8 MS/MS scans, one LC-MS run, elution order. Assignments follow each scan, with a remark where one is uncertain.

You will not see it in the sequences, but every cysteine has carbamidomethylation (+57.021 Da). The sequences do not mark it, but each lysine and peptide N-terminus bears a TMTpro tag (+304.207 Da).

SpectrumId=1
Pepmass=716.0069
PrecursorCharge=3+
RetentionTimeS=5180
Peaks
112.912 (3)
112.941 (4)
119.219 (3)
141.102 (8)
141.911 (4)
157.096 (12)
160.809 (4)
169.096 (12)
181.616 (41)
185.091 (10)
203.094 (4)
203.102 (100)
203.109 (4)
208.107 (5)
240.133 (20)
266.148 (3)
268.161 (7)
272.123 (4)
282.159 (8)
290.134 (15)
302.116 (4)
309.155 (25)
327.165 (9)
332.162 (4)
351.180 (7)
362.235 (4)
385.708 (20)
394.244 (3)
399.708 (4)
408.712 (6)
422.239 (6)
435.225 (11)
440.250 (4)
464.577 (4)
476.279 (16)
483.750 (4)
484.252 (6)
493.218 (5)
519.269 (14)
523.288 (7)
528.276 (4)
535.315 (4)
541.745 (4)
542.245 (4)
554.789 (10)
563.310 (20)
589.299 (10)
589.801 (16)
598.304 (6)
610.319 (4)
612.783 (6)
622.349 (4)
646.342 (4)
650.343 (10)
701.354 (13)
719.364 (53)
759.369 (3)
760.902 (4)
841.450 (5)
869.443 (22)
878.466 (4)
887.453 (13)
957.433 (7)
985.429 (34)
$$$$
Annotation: 203.102 (y2 +PS) | 290.134 (y3 +S) | 362.235 (b1 +G) | 476.279 (b2 +N) | 563.310 (b3 +S) | 650.343 (b4 +S) | 985.429 (b7 +S(+79.97)PA) | 185.091 (y2-H2O) | 272.123 (y3-H2O) | 719.364 (b5-H3PO4) | 887.453 (b7-H3PO4) | 535.315 (a3) | 622.349 (a4) | 957.433 (a7) | 141.102 (int PA-CO) | 169.096 (int PA) | 240.133 (int APA) | 266.148 (int PAP) | 327.165 (int PAAS) | 332.162 (int SML) | 440.250 (int PAASI)
Match: GNSSS(+79.97)PAPAASITSMLSPS (prob. 0.90)
Monoisotopic mass: 2144.9986 Da
Intensity explained: 51%
Precursor neutral mass: 2144.999 Da
Termini: one end was not made by the enzyme

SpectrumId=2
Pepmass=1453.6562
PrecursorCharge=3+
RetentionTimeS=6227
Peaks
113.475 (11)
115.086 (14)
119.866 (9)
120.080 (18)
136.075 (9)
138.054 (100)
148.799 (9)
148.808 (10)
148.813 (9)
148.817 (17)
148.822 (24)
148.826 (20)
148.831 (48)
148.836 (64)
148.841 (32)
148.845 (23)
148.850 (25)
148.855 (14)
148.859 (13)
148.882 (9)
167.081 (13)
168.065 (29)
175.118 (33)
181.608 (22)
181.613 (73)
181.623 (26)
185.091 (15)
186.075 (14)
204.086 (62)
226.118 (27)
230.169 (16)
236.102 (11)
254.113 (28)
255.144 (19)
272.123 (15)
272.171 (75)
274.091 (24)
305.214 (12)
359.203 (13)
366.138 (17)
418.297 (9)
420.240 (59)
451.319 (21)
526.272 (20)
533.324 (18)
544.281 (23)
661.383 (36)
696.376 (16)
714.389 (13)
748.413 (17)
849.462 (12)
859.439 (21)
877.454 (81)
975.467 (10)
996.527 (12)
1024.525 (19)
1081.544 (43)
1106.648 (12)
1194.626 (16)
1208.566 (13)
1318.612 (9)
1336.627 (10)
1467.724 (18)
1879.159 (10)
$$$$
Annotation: 175.118 (y1 +R) | 272.171 (y2 +P) | 359.203 (y3 +S) | 544.281 (y6 +GGA) | 714.389 (y8 +GL) | 420.240 (b1 +D) | 533.324 (b2 +L) | 661.383 (b3 +Q) | 748.413 (b4 +S) | 877.454 (b5 +E) | 1024.525 (b6 +F) | 1081.544 (b7 +G) | 1194.626 (b8 +I) | 1467.724 (b11 +TGD) | 255.144 (y2-NH3) | 526.272 (y6-H2O) | 696.376 (y8-H2O) | 859.439 (b5-H2O) | 849.462 (a5) | 996.527 (a6) | 254.113 (int PSS-H2O) | 272.123 (int PSS) | 120.080 (imm. F) | 136.075 (imm. Y) | 305.214 (whole tag)
Match: DLQSEFGITGDPQPSSFSPSSWCQGASQDY(+79.97)GLGGASPR via the M+1 peak (prob. 0.35) / DLQSEFGITGDPQPSSFSPSSWCQGASQDYGLGGAS(+79.97)PR via the M+1 peak (prob. 0.25) / DLQSEFGITGDPQPSSFS(+79.97)PSSWCQGASQDYGLGGASPR via the M+1 peak (prob. 0.10) / DLQSEFGITGDPQPSSFSPSSWCQGAS(+79.97)QDYGLGGASPR via the M+1 peak (prob. 0.05)
Precursor neutral mass: 4357.947 Da (M+1 peak)

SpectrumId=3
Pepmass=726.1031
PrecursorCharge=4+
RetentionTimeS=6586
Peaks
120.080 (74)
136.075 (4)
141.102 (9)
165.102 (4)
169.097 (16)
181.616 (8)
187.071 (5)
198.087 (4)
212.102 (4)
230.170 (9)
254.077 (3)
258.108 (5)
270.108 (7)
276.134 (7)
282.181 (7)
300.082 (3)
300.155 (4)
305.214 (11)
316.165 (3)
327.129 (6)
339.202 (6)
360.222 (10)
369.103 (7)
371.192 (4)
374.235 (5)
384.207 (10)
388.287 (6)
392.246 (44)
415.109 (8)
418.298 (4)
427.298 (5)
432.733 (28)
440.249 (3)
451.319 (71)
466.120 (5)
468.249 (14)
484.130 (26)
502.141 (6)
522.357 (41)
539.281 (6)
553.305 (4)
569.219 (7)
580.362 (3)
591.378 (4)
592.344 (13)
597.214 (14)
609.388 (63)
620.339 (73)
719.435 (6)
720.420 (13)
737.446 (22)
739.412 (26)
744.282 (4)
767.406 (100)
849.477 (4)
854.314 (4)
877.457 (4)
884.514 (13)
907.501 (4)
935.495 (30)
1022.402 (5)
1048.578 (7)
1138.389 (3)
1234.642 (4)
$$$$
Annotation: 451.319 (y1 +K) | 522.357 (y2 +A) | 609.388 (y3 +S) | 737.446 (y4 +Q) | 884.514 (y5 +F) | 392.246 (b1 +S) | 620.339 (b3 +PM) | 767.406 (b4 +F) | 935.495 (b6 +PA) | 1048.578 (b7 +L) | 1234.642 (b9 +GE) | 591.378 (y3-H2O) | 719.435 (y4-H2O) | 720.420 (y4-NH3) | 360.222 (y4-H2O(2+)) | 592.344 (a3) | 739.412 (a4) | 907.501 (a6) | 141.102 (int PA-CO) | 169.097 (int PA) | 187.071 (int GE) | 258.108 (int GEA) | 276.134 (int FQ) | 282.181 (int PAL) | 300.155 (int LGE) | 316.165 (int FPA) | 339.202 (int PALG) | 371.192 (int ALGE) | 539.281 (int PALGEA) | 120.080 (imm. F) | 305.214 (whole tag)
Match: SPMFPALGEAS(+79.97)SDDDLFQSAK (prob. 0.55) / SPMFPALGEASS(+79.97)DDDLFQSAK (prob. 0.45)
Precursor neutral mass: 2900.383 Da

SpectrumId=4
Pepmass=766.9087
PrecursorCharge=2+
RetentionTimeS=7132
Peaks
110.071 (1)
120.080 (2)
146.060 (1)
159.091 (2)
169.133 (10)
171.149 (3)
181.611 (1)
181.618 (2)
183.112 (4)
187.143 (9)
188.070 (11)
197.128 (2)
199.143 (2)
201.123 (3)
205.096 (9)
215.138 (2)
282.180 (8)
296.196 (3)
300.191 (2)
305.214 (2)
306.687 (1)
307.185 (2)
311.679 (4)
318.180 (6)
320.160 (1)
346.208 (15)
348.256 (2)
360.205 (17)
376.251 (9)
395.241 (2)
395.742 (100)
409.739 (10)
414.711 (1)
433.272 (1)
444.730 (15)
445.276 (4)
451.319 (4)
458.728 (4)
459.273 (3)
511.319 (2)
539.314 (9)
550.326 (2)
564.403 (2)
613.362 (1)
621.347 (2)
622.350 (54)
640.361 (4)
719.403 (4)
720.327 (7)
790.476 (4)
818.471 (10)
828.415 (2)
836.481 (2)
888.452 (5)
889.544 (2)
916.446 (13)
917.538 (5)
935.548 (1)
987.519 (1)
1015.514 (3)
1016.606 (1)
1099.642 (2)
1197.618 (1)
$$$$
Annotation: 205.096 (y1 +W) | 318.180 (y2 +L) | 376.251 (b1 +A) | 539.314 (b2 +Y) | 720.327 (b3 +T(+79.97)) | 916.446 (b5 +PV) | 1015.514 (b6 +V) | 622.350 (b3-H3PO4) | 719.403 (b4-H3PO4) | 818.471 (b5-H3PO4) | 917.538 (b6-H3PO4) | 1016.606 (b7-H3PO4) | 1197.618 (b8-H2O) | 348.256 (a1) | 511.319 (a2) | 888.452 (a5) | 987.519 (a6) | 282.180 (int VVT-H2O) | 296.196 (int PVV) | 300.191 (int VVT) | 159.091 (imm. W) | 305.214 (whole tag)
Match: AYT(+79.97)PVVVTLW (prob. 0.99)
Monoisotopic mass: 1531.8012 Da
Intensity explained: 38%
Precursor neutral mass: 1531.803 Da
Termini: one end was not made by the enzyme

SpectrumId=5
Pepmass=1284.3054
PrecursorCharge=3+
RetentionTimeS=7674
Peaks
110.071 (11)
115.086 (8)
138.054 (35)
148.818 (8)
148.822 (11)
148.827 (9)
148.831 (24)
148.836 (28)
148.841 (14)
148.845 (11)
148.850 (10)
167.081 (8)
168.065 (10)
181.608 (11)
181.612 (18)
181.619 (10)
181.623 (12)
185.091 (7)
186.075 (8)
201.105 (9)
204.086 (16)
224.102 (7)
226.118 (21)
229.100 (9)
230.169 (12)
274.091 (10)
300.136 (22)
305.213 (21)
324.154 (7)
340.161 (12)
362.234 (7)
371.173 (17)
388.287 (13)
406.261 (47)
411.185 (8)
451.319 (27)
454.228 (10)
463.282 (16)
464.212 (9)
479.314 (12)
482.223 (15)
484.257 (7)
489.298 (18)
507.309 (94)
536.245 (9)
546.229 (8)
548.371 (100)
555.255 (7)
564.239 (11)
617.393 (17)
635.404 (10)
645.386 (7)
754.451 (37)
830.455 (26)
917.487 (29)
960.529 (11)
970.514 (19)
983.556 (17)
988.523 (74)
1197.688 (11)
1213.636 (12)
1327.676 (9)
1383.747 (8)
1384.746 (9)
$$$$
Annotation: 451.319 (y1 +K) | 548.371 (y2 +P) | 406.261 (b1 +T) | 507.309 (b2 +T) | 830.455 (b5 +PPE) | 917.487 (b6 +S) | 988.523 (b7 +A) | 1213.636 (b9 +PQ) | 1327.676 (b10 +N) | 617.393 (y3-H3PO4) | 754.451 (y4-H3PO4) | 983.556 (y7-H3PO4) | 1197.688 (y9-H3PO4) | 1383.747 (y11-H3PO4) | 489.298 (b2-H2O) | 970.514 (b7-H2O) | 479.314 (a2) | 960.529 (a7) | 167.081 (int PS-H2O) | 185.091 (int PS) | 201.105 (int PM-CO) | 226.118 (int PQ) | 229.100 (int PM) | 300.136 (int PMA) | 324.154 (int PPE) | 340.161 (int PQN) | 371.173 (int PMAA) | 411.185 (int PPES) | 482.223 (int PPESA) | 484.257 (int PMAAL) | 555.255 (int PSPMAA) | 110.071 (imm. H) | 305.213 (whole tag) | 1384.746 (y11-H3PO4 M+1)
Match: TTPPESAPQNGPSPMAALMSVADTLGTAHS(+79.97)PK via the M+1 peak (prob. 0.80) / TTPPESAPQN(+0.98)GPSPMAALMSVADTLGTAHS(+79.97)PK (prob. 0.10)
Precursor neutral mass: 3849.894 Da (M+1 peak)

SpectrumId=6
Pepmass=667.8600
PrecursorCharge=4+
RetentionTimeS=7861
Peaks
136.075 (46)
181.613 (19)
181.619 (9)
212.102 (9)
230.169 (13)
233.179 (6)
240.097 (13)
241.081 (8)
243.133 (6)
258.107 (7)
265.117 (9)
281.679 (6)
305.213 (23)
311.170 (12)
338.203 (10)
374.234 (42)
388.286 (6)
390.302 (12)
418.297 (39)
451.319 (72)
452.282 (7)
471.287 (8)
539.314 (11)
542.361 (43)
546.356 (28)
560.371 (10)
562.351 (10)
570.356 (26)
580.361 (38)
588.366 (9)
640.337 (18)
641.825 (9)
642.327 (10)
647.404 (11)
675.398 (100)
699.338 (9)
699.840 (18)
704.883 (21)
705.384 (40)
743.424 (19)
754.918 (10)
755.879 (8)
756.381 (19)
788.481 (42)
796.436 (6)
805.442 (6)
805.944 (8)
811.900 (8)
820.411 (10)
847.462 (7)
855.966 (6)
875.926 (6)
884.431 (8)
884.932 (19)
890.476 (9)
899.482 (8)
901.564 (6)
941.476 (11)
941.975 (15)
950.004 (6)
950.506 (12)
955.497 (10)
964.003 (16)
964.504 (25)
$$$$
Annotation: 451.319 (y1 +K) | 580.361 (y2 +E) | 743.424 (y3 +Y) | 699.338 (y9(2+)) | 755.879 (y10(2+) +L) | 884.431 (y12(2+) +EQ) | 418.297 (b1 +I) | 546.356 (b2 +Q) | 675.398 (b3 +E) | 788.481 (b4 +I) | 901.564 (b5 +I) | 562.351 (y2-H2O) | 281.679 (y2-H2O(2+)) | 390.302 (a1) | 647.404 (a3) | 240.097 (int QE-H2O) | 243.133 (int EI) | 258.107 (int QE) | 136.075 (imm. Y) | 305.213 (whole tag)
Match: IQEIIEQLDVTTSEYEK with a sodium ion in place of a proton (+21.982 Da) (unlocalised) (prob. 0.90)
Precursor neutral mass: 2667.411 Da

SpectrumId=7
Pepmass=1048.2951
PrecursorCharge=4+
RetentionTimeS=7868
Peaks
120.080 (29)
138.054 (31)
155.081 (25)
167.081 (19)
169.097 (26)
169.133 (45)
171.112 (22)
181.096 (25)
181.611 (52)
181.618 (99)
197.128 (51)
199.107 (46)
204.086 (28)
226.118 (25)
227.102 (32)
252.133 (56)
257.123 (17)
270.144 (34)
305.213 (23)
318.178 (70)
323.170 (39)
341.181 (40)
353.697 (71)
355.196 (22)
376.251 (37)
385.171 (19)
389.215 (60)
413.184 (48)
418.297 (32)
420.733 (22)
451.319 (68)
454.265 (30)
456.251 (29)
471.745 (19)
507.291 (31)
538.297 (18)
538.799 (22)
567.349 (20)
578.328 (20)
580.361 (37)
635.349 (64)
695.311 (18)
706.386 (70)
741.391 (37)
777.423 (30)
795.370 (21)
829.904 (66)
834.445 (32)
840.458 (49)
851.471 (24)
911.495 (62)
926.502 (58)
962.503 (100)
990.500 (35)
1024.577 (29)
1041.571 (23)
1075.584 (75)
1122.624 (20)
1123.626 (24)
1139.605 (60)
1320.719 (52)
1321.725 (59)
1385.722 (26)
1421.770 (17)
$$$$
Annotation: 695.311 (y6) | 990.500 (y9 +PVV) | 376.251 (b1 +A) | 507.291 (b2 +M) | 635.349 (b3 +Q) | 706.386 (b4 +A) | 777.423 (b5 +A) | 834.445 (b6 +G) | 962.503 (b7 +Q) | 1075.584 (b8 +I) | 926.502 (y9-CH4SO) | 1122.624 (y11-CH4SO) | 305.213 (whole tag) | 1123.626 (y11-CH4SO M+1)
Match: AMQAAGQIPATALLPTMTPDGLAVTPT(+79.97)PVPVVGSQM(+15.99)TR via the M+1 peak (prob. 0.25) / AMQAAGQIPATALLPTMT(+79.97)PDGLAVTPTPVPVVGSQM(+15.99)TR via the M+1 peak (prob. 0.20) / AMQAAGQIPAT(+79.97)ALLPTMTPDGLAVTPTPVPVVGSQM(+15.99)TR via the M+1 peak (prob. 0.20) / AMQAAGQIPATALLPTMTPDGLAVT(+79.97)PTPVPVVGSQM(+15.99)TR via the M+1 peak (prob. 0.20)
Precursor neutral mass: 4189.151 Da (M+1 peak)

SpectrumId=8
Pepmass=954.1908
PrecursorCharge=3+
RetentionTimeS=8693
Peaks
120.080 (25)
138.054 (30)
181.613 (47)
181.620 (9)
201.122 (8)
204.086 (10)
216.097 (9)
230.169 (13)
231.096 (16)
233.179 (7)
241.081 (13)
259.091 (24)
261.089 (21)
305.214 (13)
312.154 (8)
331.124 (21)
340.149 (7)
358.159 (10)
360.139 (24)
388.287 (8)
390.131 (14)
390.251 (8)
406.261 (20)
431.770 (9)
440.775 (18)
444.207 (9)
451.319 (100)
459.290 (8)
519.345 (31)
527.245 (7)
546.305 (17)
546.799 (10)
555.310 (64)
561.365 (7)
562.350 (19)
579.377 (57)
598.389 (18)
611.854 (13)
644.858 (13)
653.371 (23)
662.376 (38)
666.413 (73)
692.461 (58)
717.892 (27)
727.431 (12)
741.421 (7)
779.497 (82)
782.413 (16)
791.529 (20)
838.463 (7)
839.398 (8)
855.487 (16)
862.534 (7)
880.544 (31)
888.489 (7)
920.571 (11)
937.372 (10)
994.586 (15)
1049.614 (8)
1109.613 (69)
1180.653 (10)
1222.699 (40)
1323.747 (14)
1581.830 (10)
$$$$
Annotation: 451.319 (y1 +K) | 782.413 (b4) | 1109.613 (b7 +DVI) | 1222.699 (b8 +I) | 1581.830 (b11 +MVE) | 120.080 (imm. F) | 305.214 (whole tag)
Match: GFLCDVIIMVEN(+0.98)SIFRAHK via the M+2 peak (prob. 0.25) / PGDNDKKYTFESDK (prob. 0.10)
Precursor neutral mass: 2859.551 Da (M+2 peak)

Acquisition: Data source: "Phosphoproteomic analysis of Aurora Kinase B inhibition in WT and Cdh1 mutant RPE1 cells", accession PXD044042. The analysed material came from Homo sapiens. Sample details: strain: RPE1; material: cells; tmt mix: wild type and Cdh1 mutant, barasertib and untreated. The proteins underwent trypsin digestion. Fragmentation was carried out by HCD, with Orbitrap Eclipse as the instrument.